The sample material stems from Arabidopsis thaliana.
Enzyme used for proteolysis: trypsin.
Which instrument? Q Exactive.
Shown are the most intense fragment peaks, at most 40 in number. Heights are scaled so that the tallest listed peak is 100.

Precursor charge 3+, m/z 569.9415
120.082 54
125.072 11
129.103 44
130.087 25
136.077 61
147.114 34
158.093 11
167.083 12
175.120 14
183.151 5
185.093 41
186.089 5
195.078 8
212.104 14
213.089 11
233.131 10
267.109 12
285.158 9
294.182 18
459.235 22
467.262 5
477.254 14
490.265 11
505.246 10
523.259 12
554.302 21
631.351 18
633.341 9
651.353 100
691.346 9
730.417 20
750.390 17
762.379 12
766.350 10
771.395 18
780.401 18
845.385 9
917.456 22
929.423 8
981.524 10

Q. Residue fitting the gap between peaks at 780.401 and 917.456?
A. For a gap of 137.055, the match is histidine (H), with residue mass 137.059.

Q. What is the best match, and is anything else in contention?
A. DPNSTYIHEPPYFK
ID confidence: confident, 99%
Next best: none

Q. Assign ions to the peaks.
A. 651.353 y5, 136.077 imm Y, 120.082 imm F, 129.103 y1-H2O, 185.093 a2, 147.114 y1, 130.087 y1-NH3, 917.456 y7, 459.235 y7++, 554.302 y4, 294.182 y2, 780.401 y6, 212.104 internal-PN, 267.109 internal-HE, 762.379 y6-H2O, 213.089 b2, 505.246 internal-PPYF, 691.346 y11++, 195.078 b2-H2O

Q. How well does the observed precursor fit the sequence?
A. Calculated m/z 569.9386 implies an error of +5.0 ppm.

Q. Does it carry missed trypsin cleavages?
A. No missed cleavages.

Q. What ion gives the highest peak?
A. The peak at m/z 651.353 is y5: the last 5 residues (PPYFK), charge 1+.

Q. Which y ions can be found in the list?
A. y1, y2, y4, y5, y6, y7 and y11.